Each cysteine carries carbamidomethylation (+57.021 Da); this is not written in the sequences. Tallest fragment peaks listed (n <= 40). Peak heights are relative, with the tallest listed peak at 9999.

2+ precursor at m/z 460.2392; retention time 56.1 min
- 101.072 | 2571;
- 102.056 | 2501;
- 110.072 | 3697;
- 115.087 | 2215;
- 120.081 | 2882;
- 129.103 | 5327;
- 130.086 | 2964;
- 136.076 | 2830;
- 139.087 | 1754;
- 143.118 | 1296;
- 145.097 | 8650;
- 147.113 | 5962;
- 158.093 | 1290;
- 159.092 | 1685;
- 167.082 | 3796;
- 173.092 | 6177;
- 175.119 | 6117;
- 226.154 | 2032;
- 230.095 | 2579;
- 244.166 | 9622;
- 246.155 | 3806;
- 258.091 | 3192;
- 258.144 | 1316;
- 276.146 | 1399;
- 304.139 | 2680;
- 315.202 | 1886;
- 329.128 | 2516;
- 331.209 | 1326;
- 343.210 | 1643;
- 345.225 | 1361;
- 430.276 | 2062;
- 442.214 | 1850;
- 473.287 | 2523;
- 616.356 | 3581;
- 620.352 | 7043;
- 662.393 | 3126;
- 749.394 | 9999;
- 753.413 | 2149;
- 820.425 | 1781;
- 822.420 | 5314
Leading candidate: PCALYAPK, secure
Calculated monoisotopic mass: 918.4633 Da
Bond coverage: 7 of 7
Protein match: Uroporphyrinogen decarboxylase (UROD, A0A8V1AC82)
Taxon: Gallus gallus
Peptide ends: one end was not made by the enzyme
Peak annotations: y1 = 147.113; y2 = 244.166; y3 = 315.202; y6 = 662.393; y7 = 822.420; b2 = 258.091; b3 = 329.128; b4 = 442.214; y1-H2O = 129.103; y1-NH3 = 130.086; y2-H2O = 226.154; a2 = 230.095; imm Y = 136.076

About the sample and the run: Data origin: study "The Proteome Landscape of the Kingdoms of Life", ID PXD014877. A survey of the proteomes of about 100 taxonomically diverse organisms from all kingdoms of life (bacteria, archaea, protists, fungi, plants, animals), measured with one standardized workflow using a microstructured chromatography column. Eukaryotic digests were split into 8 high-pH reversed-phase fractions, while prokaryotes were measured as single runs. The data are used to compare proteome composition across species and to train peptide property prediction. The sample: organism: Gallus gallus; fraction: high-pH fraction 7. Digest: trypsin. Instrument: Q Exactive; fragmentation: HCD.